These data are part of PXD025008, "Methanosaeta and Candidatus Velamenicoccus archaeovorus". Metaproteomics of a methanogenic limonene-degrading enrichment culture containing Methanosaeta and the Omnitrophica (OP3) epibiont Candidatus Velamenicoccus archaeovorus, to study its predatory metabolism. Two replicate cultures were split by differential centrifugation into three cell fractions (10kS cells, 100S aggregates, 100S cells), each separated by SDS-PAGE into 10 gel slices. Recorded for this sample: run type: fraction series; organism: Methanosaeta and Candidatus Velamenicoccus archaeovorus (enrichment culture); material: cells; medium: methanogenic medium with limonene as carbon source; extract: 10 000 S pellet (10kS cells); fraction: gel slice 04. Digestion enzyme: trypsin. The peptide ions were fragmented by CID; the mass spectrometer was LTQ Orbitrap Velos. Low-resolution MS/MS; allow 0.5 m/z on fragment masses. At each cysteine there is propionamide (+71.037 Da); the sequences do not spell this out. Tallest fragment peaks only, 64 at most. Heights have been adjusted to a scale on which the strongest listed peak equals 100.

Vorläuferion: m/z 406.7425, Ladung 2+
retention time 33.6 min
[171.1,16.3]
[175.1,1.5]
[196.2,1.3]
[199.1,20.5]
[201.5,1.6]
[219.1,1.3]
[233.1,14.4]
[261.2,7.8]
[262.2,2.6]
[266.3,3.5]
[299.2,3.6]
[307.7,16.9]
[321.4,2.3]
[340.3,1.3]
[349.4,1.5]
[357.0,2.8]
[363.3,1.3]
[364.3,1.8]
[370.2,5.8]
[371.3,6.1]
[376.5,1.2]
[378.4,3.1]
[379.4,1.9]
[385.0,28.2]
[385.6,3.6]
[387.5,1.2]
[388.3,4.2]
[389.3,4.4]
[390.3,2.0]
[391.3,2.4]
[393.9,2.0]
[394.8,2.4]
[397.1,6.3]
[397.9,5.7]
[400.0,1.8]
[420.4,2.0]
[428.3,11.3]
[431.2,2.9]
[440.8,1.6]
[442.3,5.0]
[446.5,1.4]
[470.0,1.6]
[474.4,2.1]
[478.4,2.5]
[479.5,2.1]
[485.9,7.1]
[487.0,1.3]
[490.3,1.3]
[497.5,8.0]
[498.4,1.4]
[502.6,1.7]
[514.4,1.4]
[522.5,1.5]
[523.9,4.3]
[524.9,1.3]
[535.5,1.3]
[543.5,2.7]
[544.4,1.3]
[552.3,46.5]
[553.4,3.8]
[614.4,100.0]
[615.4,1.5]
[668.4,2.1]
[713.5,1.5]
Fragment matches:
371.3: y3 +PVR
428.3: y4 +G
614.4: y5 +W
307.7: y5 2+
199.1: b2 +VV
442.3: b4 +WG
171.1: a2
615.4: y5 M+1
Likeliest peptide: VVWGPVR
Match confidence: 98%
Modified residues: none
Chemical formula: C39H61N11O8
Monoisotopic mass: 811.4705 Da
Precursor error: -0.0 ppm
Matched intensity: 44%
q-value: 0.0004
Neutral mass: 811.470 Da
Order taken from the database: P5-R7